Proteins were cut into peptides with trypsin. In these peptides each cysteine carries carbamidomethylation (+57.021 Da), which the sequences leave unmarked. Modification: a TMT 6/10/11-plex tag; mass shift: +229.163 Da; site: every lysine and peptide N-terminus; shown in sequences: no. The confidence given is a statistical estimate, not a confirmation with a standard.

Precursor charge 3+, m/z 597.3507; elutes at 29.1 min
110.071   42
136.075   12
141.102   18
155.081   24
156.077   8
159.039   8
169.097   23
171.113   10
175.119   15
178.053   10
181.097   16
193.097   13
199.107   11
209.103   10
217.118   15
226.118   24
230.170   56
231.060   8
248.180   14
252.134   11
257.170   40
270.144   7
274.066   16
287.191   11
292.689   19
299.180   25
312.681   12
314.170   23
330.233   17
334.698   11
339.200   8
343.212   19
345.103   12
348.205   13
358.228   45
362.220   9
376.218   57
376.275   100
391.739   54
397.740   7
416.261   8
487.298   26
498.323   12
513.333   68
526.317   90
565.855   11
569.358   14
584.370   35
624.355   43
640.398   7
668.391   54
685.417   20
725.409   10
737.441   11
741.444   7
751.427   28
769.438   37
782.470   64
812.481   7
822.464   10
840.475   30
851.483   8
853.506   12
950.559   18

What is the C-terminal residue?
K = lysine.

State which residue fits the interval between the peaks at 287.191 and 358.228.
A difference of 71.037 is observed; it matches alanine (A), residue mass 71.037.

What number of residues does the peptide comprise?
The peptide is 15 residues long.

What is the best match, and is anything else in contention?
{"GAPAAATAPAPTAHK": "99%"}

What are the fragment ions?
y1 376.275
b4 526.317
y2 513.333
y5 782.470
cleaved tag 230.170
y5(2+) 391.739
b6 668.391
b2 358.228
y11-NH3(2+) 624.355
immonium H 110.071
y2(2+) 257.170
b7 769.438
y3 584.370
b8 840.475
b7-H2O 751.427
int(AP) 169.097
y4 685.417
y3(2+) 292.689
y4(2+) 343.212
int(AP-CO) 141.102
y7 950.559
a2 330.233
int(PT-H2O) 181.097
a4 498.323
y6 853.506
int(TAP-H2O) 252.134
int(PT) 199.107
b1 287.191
y4-NH3(2+) 334.698
b8-H2O 822.464
int(AH) 209.103
int(PT-CO) 171.113
a8 812.481
a6 640.398
a7 741.444
int(TAP) 270.144

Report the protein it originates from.
Histone H1.10 (H1-10, Q92522), residues 129 to 143.

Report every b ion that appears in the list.
b1, b2, b4, b6, b7 and b8.

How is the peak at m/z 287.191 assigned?
Ion: b1. m/z: 287.191. Corresponds to the first residue (G), charge 1+.